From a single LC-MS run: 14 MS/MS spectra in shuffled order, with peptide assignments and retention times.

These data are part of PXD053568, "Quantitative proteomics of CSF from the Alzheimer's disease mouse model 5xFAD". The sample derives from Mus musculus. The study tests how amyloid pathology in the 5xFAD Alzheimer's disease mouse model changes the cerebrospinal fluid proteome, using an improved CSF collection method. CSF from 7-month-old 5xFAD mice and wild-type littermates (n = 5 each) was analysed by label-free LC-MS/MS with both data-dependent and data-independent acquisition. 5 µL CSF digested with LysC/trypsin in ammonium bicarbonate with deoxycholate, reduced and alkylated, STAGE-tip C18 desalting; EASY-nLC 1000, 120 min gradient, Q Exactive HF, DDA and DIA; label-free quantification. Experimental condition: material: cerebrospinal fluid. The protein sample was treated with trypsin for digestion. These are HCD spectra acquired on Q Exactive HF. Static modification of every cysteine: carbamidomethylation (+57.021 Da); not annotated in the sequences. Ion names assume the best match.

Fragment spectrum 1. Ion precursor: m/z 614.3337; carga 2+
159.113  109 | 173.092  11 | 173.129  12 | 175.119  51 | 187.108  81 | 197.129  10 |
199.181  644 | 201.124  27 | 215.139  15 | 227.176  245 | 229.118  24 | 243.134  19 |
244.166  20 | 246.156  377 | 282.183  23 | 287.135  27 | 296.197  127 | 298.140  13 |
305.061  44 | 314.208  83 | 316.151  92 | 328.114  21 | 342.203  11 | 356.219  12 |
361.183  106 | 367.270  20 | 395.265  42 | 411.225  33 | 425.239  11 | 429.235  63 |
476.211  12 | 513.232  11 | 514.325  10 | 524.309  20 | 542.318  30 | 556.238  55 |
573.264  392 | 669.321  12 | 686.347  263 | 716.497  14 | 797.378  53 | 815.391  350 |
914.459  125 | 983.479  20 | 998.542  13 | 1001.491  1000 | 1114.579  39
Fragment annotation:
- y1 +R, 175.12
- y2 +A, 246.16
- y3 +D, 361.18
- y4 +D, 476.21
- y5 +P, 573.26
- y5^2, 287.14
- y6 +L, 686.35
- y7 +E, 815.39
- y8 +V, 914.46
- y9 +S, 1001.49
- y10 +I, 1114.58
- b2 +II, 227.18
- b3 +S, 314.21
- b5 +VE, 542.32
- y5-NH3, 556.24
- y6-NH3, 669.32
- y7-H2O, 797.38
- y9-H2O, 983.48
- b3-H2O, 296.20
- b4-H2O, 395.27
- b5-H2O, 524.31
- a2, 199.18
- a5, 514.33
- int(SV-CO), 159.11
- int(IS-CO), 173.13
- int(SV), 187.11
- int(IS), 201.12
- int(EL-CO), 215.14
- int(VE), 229.12
- int(EL), 243.13
- int(SVE-H2O), 298.14
- int(SVE), 316.15
- int(PDD), 328.11
- int(VEL), 342.20
- int(ISVE), 429.24
Candidate peptides:
#1 IISVELPDDAR, 0.99
Recorded at 71.8 min

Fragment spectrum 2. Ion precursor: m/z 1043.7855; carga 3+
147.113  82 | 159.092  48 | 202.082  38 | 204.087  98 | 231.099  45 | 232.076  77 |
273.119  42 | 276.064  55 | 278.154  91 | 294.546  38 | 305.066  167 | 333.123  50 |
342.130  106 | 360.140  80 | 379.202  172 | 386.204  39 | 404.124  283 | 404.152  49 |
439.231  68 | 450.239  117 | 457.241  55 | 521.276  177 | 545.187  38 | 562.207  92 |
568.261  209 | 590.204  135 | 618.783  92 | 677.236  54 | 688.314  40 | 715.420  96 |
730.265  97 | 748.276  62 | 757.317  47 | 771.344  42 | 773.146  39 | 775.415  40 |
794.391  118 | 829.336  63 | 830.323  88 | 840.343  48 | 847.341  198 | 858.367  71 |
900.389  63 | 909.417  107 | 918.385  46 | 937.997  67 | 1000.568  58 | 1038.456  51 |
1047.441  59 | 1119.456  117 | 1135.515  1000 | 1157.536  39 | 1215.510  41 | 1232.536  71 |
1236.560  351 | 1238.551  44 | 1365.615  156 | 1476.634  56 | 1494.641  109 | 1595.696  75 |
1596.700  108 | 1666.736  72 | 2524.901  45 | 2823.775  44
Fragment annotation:
- y1 +K, 147.11
- y2 +M, 278.15
- y3 +T, 379.20
- y4 +A, 450.24
- y5 +A, 521.28
- y7 +CI, 794.39
- y8 +D, 909.42
- y9 +E, 1038.46
- y10 +P, 1135.52
- y10^2, 568.26
- y11 +T, 1236.56
- y11^2, 618.78
- y12 +E, 1365.62
- y13 +E, 1494.64
- y14 +T, 1595.70
- y15 +A, 1666.74
- b2 +CD, 276.06
- b3 +Q, 404.12
- b4 +W, 590.20
- b5 +S, 677.24
- b6 +A, 748.28
- b7 +V, 847.34
- b11, 1119.46
- b12 +L, 1232.54
- y13-H2O, 1476.63
- b6-H2O, 730.27
- b7-H2O, 829.34
- b7-NH3, 830.32
- b12-NH3, 1215.51
- a4, 562.21
- int(SGG), 202.08
- int(TE), 231.10
- int(AC), 232.08
- int(SGGA), 273.12
- int(CAT), 333.12
- int(PED), 342.13
- int(TEE), 360.14
- Imm-W, 159.09
- y14 isotope, 1596.70
Candidate peptides:
#1 CDQWSAVSGGALACATEETPEDCIAATMK, 0.99
Recorded at 96.4 min

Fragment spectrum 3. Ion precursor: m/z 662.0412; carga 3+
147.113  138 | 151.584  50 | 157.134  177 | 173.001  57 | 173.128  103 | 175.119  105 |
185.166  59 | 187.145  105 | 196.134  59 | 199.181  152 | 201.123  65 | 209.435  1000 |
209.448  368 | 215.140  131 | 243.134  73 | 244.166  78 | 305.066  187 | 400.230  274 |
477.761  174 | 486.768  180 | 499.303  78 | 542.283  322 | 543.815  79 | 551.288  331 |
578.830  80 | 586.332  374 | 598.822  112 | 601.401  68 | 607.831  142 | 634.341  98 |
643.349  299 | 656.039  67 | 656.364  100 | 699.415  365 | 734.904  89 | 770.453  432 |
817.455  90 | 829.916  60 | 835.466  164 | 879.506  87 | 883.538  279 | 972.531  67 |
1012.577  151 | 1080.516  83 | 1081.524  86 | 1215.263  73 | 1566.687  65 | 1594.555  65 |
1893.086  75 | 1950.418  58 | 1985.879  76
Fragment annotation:
- y1 +R, 175.12
- y4 +PGA, 400.23
- y5 +V, 499.30
- y6 +S, 586.33
- y7 +L, 699.42
- y8 +A, 770.45
- y9 +L, 883.54
- y10 +E, 1012.58
- y16^2, 879.51
- b7, 835.47
- b8 +H, 972.53
- b8^2, 486.77
- b9^2 +E, 551.29
- b10^2 +L, 607.83
- b11^2 +A, 643.35
- b7-H2O, 817.46
- b8-H2O^2, 477.76
- b9-H2O^2, 542.28
- b10-H2O^2, 598.82
- b11-H2O^2, 634.34
- precursor-H2O^3, 656.04
- precursor-NH3^3, 656.36
- int(LS-CO), 173.13
- int(LS), 201.12
- int(EL-CO), 215.14
- int(EL), 243.13
Candidate peptides:
#1 EPPRELLHELALSVPGAR, 0.99
Recorded at 90.9 min

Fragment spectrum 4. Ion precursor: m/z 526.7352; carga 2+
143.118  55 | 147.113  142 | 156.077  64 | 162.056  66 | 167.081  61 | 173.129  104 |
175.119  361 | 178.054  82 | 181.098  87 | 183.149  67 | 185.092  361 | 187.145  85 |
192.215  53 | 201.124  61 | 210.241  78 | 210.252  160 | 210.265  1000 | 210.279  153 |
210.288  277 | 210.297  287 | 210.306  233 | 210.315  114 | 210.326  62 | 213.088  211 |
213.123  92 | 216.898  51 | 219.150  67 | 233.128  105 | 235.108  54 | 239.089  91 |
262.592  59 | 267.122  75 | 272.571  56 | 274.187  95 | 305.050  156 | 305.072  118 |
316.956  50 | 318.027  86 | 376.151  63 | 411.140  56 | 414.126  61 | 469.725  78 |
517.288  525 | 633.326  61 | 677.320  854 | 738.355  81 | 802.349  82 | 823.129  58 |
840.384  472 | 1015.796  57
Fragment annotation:
- y1 +R, 175.12
- y2 +V, 274.19
- y4 +GW, 517.29
- y5 +C, 677.32
- y6 +Y, 840.38
- b2 +DP, 213.09
- b3 +Y, 376.15
- a2, 185.09
Candidate peptides:
#1 DPYCGWVR, 0.98
Recorded at 55.2 min

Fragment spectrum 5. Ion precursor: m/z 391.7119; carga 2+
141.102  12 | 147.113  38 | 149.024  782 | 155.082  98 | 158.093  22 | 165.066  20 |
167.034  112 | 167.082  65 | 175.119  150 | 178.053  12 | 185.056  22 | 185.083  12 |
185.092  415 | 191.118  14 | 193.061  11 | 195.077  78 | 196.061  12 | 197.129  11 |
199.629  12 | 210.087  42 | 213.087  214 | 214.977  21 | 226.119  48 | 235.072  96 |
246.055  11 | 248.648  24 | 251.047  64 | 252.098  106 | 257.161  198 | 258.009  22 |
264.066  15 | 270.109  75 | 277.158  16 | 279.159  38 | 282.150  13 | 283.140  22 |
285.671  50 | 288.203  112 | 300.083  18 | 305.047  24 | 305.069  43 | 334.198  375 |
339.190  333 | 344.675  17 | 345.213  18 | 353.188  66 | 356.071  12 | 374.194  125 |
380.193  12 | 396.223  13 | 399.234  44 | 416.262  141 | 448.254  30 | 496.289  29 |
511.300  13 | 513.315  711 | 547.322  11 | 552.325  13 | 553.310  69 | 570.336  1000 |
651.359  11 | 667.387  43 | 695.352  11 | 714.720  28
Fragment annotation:
- y1 +R, 175.12
- y2 +L, 288.20
- y3 +Q, 416.26
- y4 +P, 513.32
- y4^2, 257.16
- y5 +G, 570.34
- y5^2, 285.67
- y6 +P, 667.39
- y6^2, 334.20
- b2 +DP, 213.09
- b3 +G, 270.11
- y1-NH3, 158.09
- y3-NH3, 399.23
- y4-NH3, 496.29
- y4-NH3^2, 248.65
- y5-NH3, 553.31
- y5-NH3^2, 277.16
- b2-H2O, 195.08
- b3-H2O, 252.10
- a2, 185.09
- int(PG), 155.08
- int(PQ), 226.12
- int(GPQ), 283.14
- int(PGPQ), 380.19
- int(GPQL), 396.22
Candidate peptides:
#1 DPGPQLR, 0.99
Recorded at 25.5 min

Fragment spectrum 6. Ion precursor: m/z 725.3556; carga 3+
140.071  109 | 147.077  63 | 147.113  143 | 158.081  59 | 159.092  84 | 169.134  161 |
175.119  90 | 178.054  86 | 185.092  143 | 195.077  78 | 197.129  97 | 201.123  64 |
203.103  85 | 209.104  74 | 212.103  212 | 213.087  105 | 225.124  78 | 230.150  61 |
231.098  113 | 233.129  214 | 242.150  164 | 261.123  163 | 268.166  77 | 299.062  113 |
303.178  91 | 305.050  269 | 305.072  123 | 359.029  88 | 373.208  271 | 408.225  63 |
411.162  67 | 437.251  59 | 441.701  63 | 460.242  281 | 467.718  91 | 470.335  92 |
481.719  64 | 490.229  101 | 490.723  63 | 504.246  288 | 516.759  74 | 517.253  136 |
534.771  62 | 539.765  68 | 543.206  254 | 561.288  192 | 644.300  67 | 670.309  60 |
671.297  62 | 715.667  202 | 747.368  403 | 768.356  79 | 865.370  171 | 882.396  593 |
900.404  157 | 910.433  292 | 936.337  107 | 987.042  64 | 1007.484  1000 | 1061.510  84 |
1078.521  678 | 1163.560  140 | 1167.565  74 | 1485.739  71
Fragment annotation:
- y1 +K, 147.11
- y3 +PE, 373.21
- y4 +S, 460.24
- y5 +T, 561.29
- y6 +W, 747.37
- y7 +Y, 910.43
- y8 +P, 1007.48
- y8^2, 504.25
- y9 +A, 1078.52
- y9^2, 539.77
- y13, 1485.74
- b2 +ET, 231.10
- b8, 900.40
- b11 +PVA, 1167.57
- b2-H2O, 213.09
- b5-H2O, 543.21
- b6-H2O, 671.30
- b7-H2O, 768.36
- b8-H2O, 882.40
- b8-H2O^2, 441.70
- b9-H2O^2, 490.23
- b9-NH3^2, 490.72
- a2, 203.10
- int(PV-CO), 169.13
- int(SP), 185.09
- int(PV), 197.13
- int(PN), 212.10
- int(TK), 230.15
- int(PY-CO), 233.13
- int(PY), 261.12
- int(PVA), 268.17
- int(PNPV), 408.23
- int(KPNP), 437.25
- Imm-W, 159.09
Candidate peptides:
#1 ETDNTKPNPVAPYWTSPEK, 0.99
Recorded at 60.4 min

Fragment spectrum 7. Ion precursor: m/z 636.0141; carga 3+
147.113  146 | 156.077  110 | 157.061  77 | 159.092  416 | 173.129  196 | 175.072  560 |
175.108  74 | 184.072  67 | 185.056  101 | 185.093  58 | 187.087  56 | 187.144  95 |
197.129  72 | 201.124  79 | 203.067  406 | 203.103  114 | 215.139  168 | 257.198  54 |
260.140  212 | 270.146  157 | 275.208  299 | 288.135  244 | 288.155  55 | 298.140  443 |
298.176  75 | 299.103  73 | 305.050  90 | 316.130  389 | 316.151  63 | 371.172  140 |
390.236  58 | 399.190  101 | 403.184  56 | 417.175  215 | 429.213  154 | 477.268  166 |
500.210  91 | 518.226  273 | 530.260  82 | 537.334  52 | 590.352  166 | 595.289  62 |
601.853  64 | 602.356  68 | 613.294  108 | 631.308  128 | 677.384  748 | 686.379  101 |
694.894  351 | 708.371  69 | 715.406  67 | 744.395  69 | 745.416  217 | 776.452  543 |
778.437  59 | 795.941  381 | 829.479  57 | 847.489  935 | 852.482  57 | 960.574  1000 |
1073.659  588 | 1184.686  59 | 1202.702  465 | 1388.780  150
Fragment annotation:
- y1 +K, 147.11
- y2 +K, 275.21
- y3 +D, 390.24
- y4 +S, 477.27
- y5 +L, 590.35
- y6 +S, 677.38
- y7 +V, 776.45
- y8 +A, 847.49
- y9 +L, 960.57
- y10 +I, 1073.66
- y10^2, 537.33
- y11 +E, 1202.70
- y11^2, 601.85
- y12 +W, 1388.78
- y12^2, 694.89
- y13^2 +T, 745.42
- y14^2 +T, 795.94
- y15^2 +I, 852.48
- b2 +DS, 203.07
- b3 +I, 316.15
- y2-H2O, 257.20
- y8-H2O, 829.48
- y11-H2O, 1184.69
- y12-NH3^2, 686.38
- b2-H2O, 185.06
- b3-H2O, 298.14
- b4-H2O, 399.19
- a2, 175.07
- a3, 288.16
- int(SI-CO), 173.13
- int(TT-CO), 175.11
- int(TT-H2O), 185.09
- int(IT-CO), 187.14
- int(IT-H2O), 197.13
- int(SI), 201.12
- int(TT), 203.10
- int(IT), 215.14
- int(TW-CO), 260.14
- int(TW), 288.14
- int(WE), 316.13
- int(SLSD), 403.18
- int(TWE), 417.18
- int(WEI), 429.21
- int(TTWE), 518.23
- int(TWEI), 530.26
- Imm-W, 159.09
- y11^2 isotope, 602.36
Candidate peptides:
#1 DSITTWEILAVSLSDKK, 0.99
Recorded at 108.5 min

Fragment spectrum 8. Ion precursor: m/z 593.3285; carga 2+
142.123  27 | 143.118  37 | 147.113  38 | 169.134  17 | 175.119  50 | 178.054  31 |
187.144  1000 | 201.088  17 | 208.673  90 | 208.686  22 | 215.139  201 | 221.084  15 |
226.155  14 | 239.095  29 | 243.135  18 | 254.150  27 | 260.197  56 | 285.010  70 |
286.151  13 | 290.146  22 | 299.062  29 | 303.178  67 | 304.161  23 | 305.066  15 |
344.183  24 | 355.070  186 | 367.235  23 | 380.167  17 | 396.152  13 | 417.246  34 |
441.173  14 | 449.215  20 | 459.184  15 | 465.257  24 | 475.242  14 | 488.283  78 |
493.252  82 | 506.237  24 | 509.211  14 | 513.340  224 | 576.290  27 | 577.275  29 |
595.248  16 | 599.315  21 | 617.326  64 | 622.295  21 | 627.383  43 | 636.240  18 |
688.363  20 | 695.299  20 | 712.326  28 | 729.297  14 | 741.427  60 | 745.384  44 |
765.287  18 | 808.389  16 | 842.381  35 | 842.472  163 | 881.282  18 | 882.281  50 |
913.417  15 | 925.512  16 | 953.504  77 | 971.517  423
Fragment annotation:
- y1 +K, 147.11
- y2 +L, 260.20
- y5 +PGV, 513.34
- y6 +N, 627.38
- y7 +N, 741.43
- y8 +T, 842.47
- y9 +E, 971.52
- b2 +TI, 215.14
- b3 +E, 344.18
- y9-H2O, 953.50
- a2, 187.14
- int(IE), 243.14
- int(PGV), 254.15
- int(PGVL), 367.24
- int(ETNN), 459.18
Candidate peptides:
#1 TIETNNPGVLK, 0.99
Recorded at 41.7 min

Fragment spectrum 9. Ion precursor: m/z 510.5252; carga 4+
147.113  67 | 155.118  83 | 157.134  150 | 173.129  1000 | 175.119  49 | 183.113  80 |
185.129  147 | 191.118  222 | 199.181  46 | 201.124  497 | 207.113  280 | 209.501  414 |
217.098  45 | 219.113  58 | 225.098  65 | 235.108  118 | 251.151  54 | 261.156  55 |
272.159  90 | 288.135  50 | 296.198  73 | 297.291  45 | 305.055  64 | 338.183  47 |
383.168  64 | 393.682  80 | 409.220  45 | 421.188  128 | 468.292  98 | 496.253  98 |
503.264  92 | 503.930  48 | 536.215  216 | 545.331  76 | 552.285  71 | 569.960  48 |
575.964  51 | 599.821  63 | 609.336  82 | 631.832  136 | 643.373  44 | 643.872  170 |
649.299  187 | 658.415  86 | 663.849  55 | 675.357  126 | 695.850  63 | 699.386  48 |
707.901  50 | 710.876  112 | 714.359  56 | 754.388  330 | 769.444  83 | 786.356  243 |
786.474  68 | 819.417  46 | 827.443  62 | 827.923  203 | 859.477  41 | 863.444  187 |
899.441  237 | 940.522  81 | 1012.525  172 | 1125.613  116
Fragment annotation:
- y1 +K, 147.11
- y2 +N, 261.16
- y3 +C, 421.19
- y4 +D, 536.22
- y5 +I, 649.30
- y6 +H, 786.36
- y6^2, 393.68
- y7 +L, 899.44
- y8 +I, 1012.53
- y8^3, 338.18
- y9 +L, 1125.61
- y10^2 +H, 631.83
- y11^2 +S, 675.36
- y12^2 +A, 710.88
- y13^2 +S, 754.39
- y13^3, 503.26
- y14^2 +F, 827.92
- y14^3, 552.29
- y15^2 +A, 863.44
- y15^3, 575.96
- b2 +LS, 201.12
- y14-NH3^2, 819.42
- b2-H2O, 183.11
- b3-H2O, 296.20
- a2, 173.13
- int(LA-CO), 157.13
- int(LA), 185.13
- int(AF-CO), 191.12
- int(FS-CO), 207.11
- int(FS-H2O), 217.10
- int(AF), 219.11
- int(SH), 225.10
- int(FS), 235.11
- int(HL), 251.15
- int(SLA), 272.16
- int(SASH), 383.17
- int(ASHL), 409.22
Candidate peptides:
#1 LSLAFSASHLILHIDCNK, 0.99
Recorded at 96.0 min

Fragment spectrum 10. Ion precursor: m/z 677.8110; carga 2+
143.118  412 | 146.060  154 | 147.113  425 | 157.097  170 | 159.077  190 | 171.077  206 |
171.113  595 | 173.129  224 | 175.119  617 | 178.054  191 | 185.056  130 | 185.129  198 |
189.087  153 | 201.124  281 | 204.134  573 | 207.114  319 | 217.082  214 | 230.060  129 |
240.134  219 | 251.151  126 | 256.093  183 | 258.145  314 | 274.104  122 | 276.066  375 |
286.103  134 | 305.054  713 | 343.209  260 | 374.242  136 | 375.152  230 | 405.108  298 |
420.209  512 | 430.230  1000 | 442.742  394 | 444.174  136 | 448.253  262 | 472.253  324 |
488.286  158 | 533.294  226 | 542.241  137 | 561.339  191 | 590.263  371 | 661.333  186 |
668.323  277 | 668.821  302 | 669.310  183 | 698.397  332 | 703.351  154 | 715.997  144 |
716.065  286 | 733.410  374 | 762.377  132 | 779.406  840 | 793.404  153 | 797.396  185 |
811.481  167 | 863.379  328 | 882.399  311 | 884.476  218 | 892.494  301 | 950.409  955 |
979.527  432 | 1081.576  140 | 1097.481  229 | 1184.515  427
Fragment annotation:
- y1 +K, 147.11
- y2 +G, 204.13
- y4 +PE, 430.23
- y5 +C, 590.26
- y6 +L, 703.35
- y7 +C, 863.38
- y8 +S, 950.41
- y9 +F, 1097.48
- y10 +S, 1184.52
- b2 +VA, 171.11
- b3 +S, 258.15
- b3-H2O, 240.13
- a2, 143.12
Candidate peptides:
#1 VASFSCLCPEGK, 0.99
Recorded at 56.8 min

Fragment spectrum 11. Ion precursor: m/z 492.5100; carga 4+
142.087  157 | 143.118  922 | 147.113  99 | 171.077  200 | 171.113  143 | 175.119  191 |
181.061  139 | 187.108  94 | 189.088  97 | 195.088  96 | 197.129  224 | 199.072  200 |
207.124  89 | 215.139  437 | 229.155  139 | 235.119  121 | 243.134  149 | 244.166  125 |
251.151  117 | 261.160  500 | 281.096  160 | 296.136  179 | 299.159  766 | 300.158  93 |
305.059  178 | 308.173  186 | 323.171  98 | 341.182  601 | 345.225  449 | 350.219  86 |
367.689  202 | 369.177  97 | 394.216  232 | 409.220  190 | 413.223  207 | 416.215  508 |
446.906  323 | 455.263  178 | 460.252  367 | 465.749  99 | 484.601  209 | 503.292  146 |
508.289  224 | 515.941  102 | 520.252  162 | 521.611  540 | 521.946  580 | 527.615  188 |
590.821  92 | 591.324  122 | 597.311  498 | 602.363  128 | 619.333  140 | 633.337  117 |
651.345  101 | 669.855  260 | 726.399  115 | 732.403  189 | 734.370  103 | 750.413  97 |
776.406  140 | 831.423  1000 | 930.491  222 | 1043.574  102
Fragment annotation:
- y1 +R, 175.12
- y3 +GL, 345.23
- y4 +D, 460.25
- y5 +H, 597.31
- y5^2, 299.16
- y6 +H, 734.37
- y6^2, 367.69
- y7 +P, 831.42
- y7^2, 416.22
- y8 +V, 930.49
- y8^2, 465.75
- y9 +L, 1043.57
- y10^2 +H, 590.82
- y10^3, 394.22
- y11^2 +G, 619.33
- y11^3, 413.22
- y12^2 +T, 669.86
- y12^3, 446.91
- y13^2 +L, 726.40
- y13^3, 484.60
- y14^3 +E, 527.62
- b2-H2O, 199.07
- b4-H2O, 369.18
- a2, 189.09
- int(GI-CO), 143.12
- int(GI), 171.11
- int(GH), 195.09
- int(VP), 197.13
- int(PH-CO), 207.12
- int(LT), 215.14
- int(PH), 235.12
- int(IE), 243.13
- int(HL), 251.15
- int(TGH), 296.14
- int(GIE), 300.16
- int(GHL), 308.17
- int(HLV), 350.22
- int(LTGH), 409.22
- y10^2 isotope, 591.32
Candidate peptides:
#1 ESGIELTGHLVPHHDGLR, 0.99
Recorded at 57.2 min

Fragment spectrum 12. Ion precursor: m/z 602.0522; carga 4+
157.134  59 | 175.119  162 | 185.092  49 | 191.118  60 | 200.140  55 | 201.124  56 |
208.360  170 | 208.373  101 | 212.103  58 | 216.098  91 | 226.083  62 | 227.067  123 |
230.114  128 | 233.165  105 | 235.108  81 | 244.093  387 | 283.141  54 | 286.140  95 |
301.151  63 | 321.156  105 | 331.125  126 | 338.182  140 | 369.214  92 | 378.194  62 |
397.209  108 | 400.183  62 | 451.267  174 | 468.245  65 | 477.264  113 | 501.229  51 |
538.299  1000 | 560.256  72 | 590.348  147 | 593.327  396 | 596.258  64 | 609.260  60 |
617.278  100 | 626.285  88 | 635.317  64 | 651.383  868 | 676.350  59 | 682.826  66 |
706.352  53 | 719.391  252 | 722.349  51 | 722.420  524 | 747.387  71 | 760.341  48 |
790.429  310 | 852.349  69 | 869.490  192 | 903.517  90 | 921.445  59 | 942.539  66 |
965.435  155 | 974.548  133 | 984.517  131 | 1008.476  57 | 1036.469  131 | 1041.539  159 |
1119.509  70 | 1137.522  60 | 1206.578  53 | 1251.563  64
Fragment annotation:
- y1 +R, 175.12
- y2 +Y, 338.18
- y3 +L, 451.27
- y4 +S, 538.30
- y5 +I, 651.38
- y6 +A, 722.42
- y7 +F, 869.49
- y8 +D, 984.52
- y9 +G, 1041.54
- b2 +DQ, 244.09
- b3 +S, 331.13
- b8, 852.35
- b9 +I, 965.44
- b10 +A, 1036.47
- b11 +T, 1137.52
- b12 +N, 1251.56
- b12^2, 626.29
- b13^2 +L, 682.83
- y2-NH3, 321.16
- y12-H2O^2, 676.35
- b2-H2O, 226.08
- b2-NH3, 227.07
- b11-H2O, 1119.51
- b11-H2O^2, 560.26
- b12-H2O^2, 617.28
- b15-NH3^2, 760.34
- a2, 216.10
- a10, 1008.48
- int(SP), 185.09
- int(IS), 201.12
- int(LGD), 286.14
- int(NLGD), 400.18
- int(PASHEI), 635.32
Candidate peptides:
#1 DQSPASHEIATNLGDFAISLYR, 0.99
Recorded at 104.8 min

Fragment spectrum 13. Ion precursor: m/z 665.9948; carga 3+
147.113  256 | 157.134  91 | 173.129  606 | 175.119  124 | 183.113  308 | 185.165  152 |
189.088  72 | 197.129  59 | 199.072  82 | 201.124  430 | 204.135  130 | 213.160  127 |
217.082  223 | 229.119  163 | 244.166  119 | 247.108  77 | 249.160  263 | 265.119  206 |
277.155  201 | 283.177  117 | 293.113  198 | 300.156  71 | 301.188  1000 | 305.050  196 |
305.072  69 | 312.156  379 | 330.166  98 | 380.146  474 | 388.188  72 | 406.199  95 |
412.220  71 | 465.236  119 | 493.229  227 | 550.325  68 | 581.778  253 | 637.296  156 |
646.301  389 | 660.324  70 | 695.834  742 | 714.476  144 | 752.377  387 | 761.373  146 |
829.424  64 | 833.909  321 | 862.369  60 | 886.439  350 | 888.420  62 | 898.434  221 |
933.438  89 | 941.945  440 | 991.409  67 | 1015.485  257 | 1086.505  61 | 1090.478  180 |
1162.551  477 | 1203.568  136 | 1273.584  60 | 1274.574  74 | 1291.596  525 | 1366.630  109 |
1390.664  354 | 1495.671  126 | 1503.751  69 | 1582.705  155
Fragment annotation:
- y1 +K, 147.11
- y2 +G, 204.14
- y3 +P, 301.19
- y7, 829.42
- y8 +G, 886.44
- y9 +E, 1015.49
- y10 +F, 1162.55
- y10^2, 581.78
- y11 +E, 1291.60
- y11^2, 646.30
- y12 +V, 1390.66
- y12^2, 695.83
- y13 +I, 1503.75
- y13^2, 752.38
- y14^2 +Y, 833.91
- y15^2 +E, 898.43
- y16^2 +S, 941.95
- b2 +IS, 201.12
- b3 +E, 330.17
- b4 +Y, 493.23
- y3-H2O, 283.18
- y4-H2O, 412.22
- y11-H2O, 1273.58
- y11-NH3, 1274.57
- y11-H2O^2, 637.30
- y16-NH3^2, 933.44
- b2-H2O, 183.11
- b3-H2O, 312.16
- a2, 173.13
- a4, 465.24
- precursor-NH3^3, 660.32
- int(IV-CO), 185.17
- int(SE-CO), 189.09
- int(SE-H2O), 199.07
- int(IV), 213.16
- int(SE), 217.08
- int(VE), 229.12
- int(YI-CO), 249.16
- int(EY-CO), 265.12
- int(YI), 277.16
- int(EY), 293.11
- int(SEY), 380.15
- int(EYI-H2O), 388.19
- int(EYI), 406.20
Candidate peptides:
#1 ISEYIVEFEGNREEPGK, 0.99
Recorded at 68.4 min

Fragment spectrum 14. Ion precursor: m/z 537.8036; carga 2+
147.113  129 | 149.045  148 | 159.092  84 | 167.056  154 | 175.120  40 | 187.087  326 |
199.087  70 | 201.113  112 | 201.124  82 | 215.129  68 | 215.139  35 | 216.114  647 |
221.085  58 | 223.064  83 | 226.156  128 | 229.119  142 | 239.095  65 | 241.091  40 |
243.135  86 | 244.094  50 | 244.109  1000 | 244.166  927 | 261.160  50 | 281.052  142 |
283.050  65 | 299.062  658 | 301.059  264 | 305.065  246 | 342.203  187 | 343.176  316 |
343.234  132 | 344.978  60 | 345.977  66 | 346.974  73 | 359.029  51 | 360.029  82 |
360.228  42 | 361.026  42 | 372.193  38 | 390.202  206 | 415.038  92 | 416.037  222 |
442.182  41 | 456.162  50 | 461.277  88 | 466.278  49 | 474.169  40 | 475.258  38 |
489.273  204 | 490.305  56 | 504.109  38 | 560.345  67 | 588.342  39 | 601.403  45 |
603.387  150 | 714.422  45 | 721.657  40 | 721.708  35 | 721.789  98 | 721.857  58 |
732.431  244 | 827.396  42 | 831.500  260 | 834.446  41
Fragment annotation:
- y1 +K, 147.11
- y2 +P, 244.17
- y3 +V, 343.23
- y4 +F, 490.31
- y5 +L, 603.39
- y6 +E, 732.43
- y7 +V, 831.50
- b2 +GW, 244.11
- b3 +V, 343.18
- y2-H2O, 226.16
- y6-H2O, 714.42
- a2, 216.11
- int(VE-CO), 201.12
- int(EL-CO), 215.14
- int(VE), 229.12
- int(EL), 243.14
- int(LF), 261.16
- int(VEL), 342.20
- int(LFV), 360.23
- int(ELF-H2O), 372.19
- int(ELF), 390.20
- int(VELF), 489.27
- Imm-W, 159.09
Candidate peptides:
#1 GWVELFVPK, 0.99
Recorded at 102.6 min